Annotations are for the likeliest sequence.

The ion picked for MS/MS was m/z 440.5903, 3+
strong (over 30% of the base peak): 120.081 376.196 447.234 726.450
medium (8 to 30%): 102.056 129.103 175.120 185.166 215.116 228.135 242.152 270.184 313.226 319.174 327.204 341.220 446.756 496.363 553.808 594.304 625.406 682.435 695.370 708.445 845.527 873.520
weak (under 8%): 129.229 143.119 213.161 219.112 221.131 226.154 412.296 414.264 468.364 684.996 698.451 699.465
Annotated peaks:
175.120  y1 +R
319.174  y3 +SG
376.196  y4 +G
447.234  y5 +A
594.304  y6 +F
496.363  b4
625.406  b5 +E
726.450  b6 +T
873.520  b7 +F
215.116  y2-NH3
708.445  b6-H2O
845.527  a7
219.112  internal FA
102.056  imm(E)
120.081  imm(F)
Candidate: LRLLETFAGSGR
Est. probability: 99%
Elemental formula: C58H98N18O17; Calculated mass: 1318.7357 Da; Precursor mass error: +10.1 ppm; Share of listed intensity explained: 69%; From protein: Ferric uptake regulator family (DEACI_0286, A0A8S0X303); Position in protein: 34-45; Organism: Acididesulfobacillus acetoxydans; Observed mass: 1318.749 Da; Order not shown by the fragments: L1-L4, S10-G11

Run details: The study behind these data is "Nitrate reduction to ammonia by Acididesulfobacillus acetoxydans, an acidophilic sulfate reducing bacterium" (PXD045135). The sample originates from Acididesulfobacillus acetoxydans. Sample conditions: strain: DSM 29876; material: cells; medium: anoxic basal medium with glycerol and yeast extract; time: mid-exponential phase; treatment: sulfate as electron acceptor (20 mM sulfate). Digestion of the proteins employed trypsin. These are HCD spectra acquired on Orbitrap Exploris 480.